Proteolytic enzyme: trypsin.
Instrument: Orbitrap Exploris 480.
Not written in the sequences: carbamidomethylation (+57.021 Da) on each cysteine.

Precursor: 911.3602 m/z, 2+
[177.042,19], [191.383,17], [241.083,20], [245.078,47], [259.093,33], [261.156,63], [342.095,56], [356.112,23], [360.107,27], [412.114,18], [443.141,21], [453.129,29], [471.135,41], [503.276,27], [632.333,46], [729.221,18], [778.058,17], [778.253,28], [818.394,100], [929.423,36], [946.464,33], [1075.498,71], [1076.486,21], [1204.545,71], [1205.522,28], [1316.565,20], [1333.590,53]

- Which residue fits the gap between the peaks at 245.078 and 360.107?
  Between the peaks lies a gap of 115.029, matching aspartate (D), for which the residue mass is 115.027.

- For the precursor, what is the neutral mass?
  M = (m/z − 1.00728) × 2 = 1820.706 Da.

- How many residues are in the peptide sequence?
  Residue count: 15.

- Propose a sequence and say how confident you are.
  EDDEEEEQGEEEINK 99%

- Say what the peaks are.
  m/z 241.083: internal EE-H2O
m/z 245.078: b2
m/z 259.093: internal EE
m/z 261.156: y2
m/z 342.095: b3-H2O
m/z 360.107: b3
m/z 471.135: b4-H2O
m/z 503.276: y4
m/z 632.333: y5
m/z 729.221: b6-H2O
m/z 818.394: y7
m/z 929.423: y8-NH3
m/z 946.464: y8
m/z 1075.498: y9
m/z 1204.545: y10
m/z 1316.565: y11-NH3
m/z 1333.590: y11

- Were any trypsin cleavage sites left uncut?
  Zero missed sites.

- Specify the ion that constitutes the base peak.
  The signal at m/z 818.394 corresponds to y7, namely the last 7 residues (GEEEINK), charge 1+.

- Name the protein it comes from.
  Vicilin (P13918, Pisum sativum), residues 336 to 350; number of other genes with the same peptide: 2.

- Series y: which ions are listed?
  y2, y4, y5, y7, y8, y9, y10 and y11.